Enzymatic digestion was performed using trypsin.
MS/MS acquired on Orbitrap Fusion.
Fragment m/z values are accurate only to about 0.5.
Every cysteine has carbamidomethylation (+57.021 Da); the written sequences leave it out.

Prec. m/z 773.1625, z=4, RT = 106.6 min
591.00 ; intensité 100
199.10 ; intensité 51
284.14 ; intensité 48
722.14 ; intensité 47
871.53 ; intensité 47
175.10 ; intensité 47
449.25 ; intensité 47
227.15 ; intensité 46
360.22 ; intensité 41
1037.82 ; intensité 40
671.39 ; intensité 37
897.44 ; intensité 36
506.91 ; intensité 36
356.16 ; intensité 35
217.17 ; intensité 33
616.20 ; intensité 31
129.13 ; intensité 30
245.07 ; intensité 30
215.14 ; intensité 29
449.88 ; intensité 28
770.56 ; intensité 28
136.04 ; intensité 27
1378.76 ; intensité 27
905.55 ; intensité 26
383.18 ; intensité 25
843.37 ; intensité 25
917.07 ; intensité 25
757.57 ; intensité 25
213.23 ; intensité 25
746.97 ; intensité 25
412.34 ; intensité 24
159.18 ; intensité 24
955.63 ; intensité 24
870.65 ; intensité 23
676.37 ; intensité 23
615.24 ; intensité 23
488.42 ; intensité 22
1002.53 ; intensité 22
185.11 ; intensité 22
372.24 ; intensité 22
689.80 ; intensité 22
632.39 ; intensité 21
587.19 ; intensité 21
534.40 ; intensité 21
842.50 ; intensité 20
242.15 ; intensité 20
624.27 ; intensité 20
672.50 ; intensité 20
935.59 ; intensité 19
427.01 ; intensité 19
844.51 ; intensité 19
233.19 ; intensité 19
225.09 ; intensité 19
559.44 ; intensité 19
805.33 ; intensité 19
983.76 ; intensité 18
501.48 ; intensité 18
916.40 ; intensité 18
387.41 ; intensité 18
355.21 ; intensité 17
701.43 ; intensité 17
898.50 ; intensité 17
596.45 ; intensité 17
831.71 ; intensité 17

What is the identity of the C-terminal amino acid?
Arginine [R].

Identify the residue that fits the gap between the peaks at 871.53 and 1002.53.
Delta = 131.00; match: methionine (M) (residue mass 131.04).

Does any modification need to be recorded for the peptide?
No modification to report.

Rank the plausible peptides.
VFKLPDAVPFDAGAGILFNDMTVHFVLR (very high, 99%)

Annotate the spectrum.
- y7, 871.53
- y1, 175.10
- y5, 671.39
- y6, 770.56
- y11, 1378.76
- b8, 870.65
- b4, 488.42
- y8, 1002.53
- y4, 534.40
- a8, 842.50
- y5 13C, 672.50
- y9²⁺, 559.44
- y3, 387.41
- y14²⁺, 831.71

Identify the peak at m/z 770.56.
m/z 770.56, ion y6, the last 6 residues (VHFVLR), charge 1+.

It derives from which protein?
NADPH quinone oxidoreductase FadB4 (fadB4, I7FI49), residues 104 to 131.

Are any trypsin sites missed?
The missed-cleavage count is 1, with no cut after K3.

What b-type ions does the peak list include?
b4 and b8.